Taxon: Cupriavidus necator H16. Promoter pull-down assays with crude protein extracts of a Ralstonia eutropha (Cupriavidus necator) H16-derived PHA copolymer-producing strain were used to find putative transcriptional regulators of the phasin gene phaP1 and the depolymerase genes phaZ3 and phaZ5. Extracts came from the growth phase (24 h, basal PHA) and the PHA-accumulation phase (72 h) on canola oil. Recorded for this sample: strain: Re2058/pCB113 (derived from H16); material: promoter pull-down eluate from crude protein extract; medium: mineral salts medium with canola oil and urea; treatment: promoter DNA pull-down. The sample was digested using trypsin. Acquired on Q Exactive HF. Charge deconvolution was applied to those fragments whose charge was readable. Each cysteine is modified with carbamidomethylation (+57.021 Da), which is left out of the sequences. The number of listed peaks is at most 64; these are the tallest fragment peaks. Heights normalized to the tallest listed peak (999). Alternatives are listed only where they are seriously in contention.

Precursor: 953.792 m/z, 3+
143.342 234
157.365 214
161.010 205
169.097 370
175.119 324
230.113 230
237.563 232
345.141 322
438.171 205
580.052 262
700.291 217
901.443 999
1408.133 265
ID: TGADPALVEDVIM[Oxidation]GCVSQVGEQAGNVAR
Conf.: toss-up
Matched peaks: 169.097 = int. PA | 175.119 = y1 | 230.113 = b3 | 345.141 = b4 | 901.443 = y9